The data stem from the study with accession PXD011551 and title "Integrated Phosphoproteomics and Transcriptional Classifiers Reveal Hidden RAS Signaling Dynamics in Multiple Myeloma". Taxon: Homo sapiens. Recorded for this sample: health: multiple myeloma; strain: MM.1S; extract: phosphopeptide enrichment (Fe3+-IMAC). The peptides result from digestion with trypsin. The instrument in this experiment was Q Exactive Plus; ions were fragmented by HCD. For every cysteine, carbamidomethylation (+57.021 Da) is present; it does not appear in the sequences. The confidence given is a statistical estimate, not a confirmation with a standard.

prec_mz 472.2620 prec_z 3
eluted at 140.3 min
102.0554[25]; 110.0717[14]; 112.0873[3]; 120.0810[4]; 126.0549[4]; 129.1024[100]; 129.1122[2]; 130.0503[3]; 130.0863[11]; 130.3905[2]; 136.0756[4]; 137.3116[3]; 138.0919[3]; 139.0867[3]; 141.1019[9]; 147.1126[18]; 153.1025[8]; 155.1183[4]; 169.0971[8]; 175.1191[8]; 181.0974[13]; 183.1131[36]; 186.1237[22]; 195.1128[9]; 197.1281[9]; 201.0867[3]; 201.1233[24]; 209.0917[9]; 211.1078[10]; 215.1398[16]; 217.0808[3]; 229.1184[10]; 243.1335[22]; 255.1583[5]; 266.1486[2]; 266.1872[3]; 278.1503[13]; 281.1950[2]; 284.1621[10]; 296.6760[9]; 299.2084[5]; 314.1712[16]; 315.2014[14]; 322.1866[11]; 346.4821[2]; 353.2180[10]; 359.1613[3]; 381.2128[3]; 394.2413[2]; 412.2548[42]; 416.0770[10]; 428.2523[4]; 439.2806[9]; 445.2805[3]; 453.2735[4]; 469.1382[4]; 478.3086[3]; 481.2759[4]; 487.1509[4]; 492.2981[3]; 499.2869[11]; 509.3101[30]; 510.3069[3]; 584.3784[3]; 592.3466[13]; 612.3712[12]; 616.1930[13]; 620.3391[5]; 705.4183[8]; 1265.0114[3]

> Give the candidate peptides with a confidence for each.
- GKLEAIIT(ph)PPPAK [0.99]

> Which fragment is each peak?
imm E 102.06 | y1-H2O 129.10 | y1-NH3 130.09 | b3-H2O(2+) 141.10 | y1 147.11 | b2-NH3 169.10 | b2 186.12 | y2-NH3 201.12 | y5(2+) 255.16 | internal PPA 266.15 | b3-H2O 281.20 | y6-H3PO4(2+) 296.68 | b3 299.21 | internal LEA 314.17 | y3 315.20 | y7-H3PO4(2+) 353.22 | y4 412.25 | b4 428.25 | y9-H3PO4(2+) 445.28 | b9-H3PO4(2+) 453.27 | b5-H2O 481.28 | b5 499.29 | y5 509.31 | a6 584.38 | y6-H3PO4 592.35 | b6 612.37

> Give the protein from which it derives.
Core histone macro-H2A.1 (MACROH2A1, O75367), residues 122 to 134.

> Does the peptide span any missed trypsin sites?
Cleavage did not occur after K2; the total is 1.